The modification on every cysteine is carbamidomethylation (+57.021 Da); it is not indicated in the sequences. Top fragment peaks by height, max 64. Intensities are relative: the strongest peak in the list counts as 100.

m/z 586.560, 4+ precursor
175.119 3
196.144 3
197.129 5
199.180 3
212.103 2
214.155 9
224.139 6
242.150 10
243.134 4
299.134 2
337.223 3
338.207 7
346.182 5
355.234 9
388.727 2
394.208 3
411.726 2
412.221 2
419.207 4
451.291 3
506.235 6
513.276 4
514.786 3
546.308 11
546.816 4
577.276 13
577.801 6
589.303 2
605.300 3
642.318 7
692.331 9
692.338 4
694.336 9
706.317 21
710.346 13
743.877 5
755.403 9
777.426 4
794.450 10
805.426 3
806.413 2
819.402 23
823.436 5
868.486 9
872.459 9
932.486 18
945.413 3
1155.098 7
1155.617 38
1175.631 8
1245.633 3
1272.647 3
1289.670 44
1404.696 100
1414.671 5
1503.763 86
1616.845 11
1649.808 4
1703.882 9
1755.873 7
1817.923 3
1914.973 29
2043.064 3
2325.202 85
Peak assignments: y1 +R (175.119), y3 +NG (346.182), y8 (872.459), y9(2+) +R (514.786), y10 +F (1175.631), y11 +N (1289.670), y12 +D (1404.696), y13 +V (1503.763), y14 +L (1616.845), y15 +S (1703.882), y16 +N (1817.923), y17 +P (1914.973), y18 +K (2043.064), y11-NH3 (1272.647), y12-NH3(2+) (694.336), y13-NH3(2+) (743.877), b4-NH3 (412.221), b7-NH3 (710.346), b8-NH3 (823.436), b8-H2O(2+) (411.726), PN internal (212.103), PNS internal (299.134)
Peptide call: QATKPNSLVDNFRPTQSLNGR
Confidence in the match: 0.99
Mods: none; Bond coverage: 13 of 20; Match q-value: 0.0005; Neutral mass: 2342.211 Da; Residues the ladder does not order: Q1-T3, P14-L18, N19-G20

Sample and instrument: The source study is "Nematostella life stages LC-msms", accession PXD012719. Source species: Nematostella vectensis. The digest was prepared with trypsin. Recorded on Q Exactive. Fragments with a clear isotope pattern were recalculated as singly charged ions.